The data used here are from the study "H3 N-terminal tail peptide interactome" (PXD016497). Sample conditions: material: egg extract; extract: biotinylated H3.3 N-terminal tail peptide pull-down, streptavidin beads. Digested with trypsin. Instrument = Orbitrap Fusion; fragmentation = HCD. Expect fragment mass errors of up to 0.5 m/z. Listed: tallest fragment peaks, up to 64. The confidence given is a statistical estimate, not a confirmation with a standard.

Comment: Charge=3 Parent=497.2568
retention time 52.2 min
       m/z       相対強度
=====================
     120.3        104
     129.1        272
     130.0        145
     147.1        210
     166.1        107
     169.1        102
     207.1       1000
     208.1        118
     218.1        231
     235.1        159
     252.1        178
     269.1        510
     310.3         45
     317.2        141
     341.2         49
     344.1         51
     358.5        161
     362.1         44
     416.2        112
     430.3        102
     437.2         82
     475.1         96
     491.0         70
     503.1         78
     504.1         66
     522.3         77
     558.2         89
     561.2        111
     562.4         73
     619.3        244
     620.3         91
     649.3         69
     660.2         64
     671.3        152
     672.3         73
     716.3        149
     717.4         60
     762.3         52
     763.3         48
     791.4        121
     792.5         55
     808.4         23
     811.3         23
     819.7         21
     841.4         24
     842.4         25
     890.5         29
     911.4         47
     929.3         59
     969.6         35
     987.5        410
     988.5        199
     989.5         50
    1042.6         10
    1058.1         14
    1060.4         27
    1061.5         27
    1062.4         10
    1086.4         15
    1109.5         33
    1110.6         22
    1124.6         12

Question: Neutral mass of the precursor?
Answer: M = (m/z − 1.00728) × 3 = 1488.749 Da.

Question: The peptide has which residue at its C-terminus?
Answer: Lysine, symbol K.

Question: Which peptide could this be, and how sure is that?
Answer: SFMHPVTEMLVAK (confident, 99%)

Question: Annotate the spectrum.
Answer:
ion	m/z
a_2	207.1
y_9	987.5
y_1-H2O	129.1
y_11-H2O^2+	619.3
y_2	218.1
y_1	147.1
y_9 isotope	988.5
b_4^2+	252.1
b_2	235.1
y_3	317.2
y_7	791.4
y_5	561.2
y_4	430.3
a_4	475.1
y_8-NH3^2+ or y_8-H2O^2+	437.2
b_4	503.1
b_8	929.3
y_7 isotope	792.5
b_6-H2O^2+	341.2
b_8-H2O	911.4
y_9-H2O	969.6
y_8	890.5
b_9	1060.4
y_10	1124.6

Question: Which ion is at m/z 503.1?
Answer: The peak at m/z 503.1 is the ion b_4, which here means the first 4 residues (SFMH), charge 1+.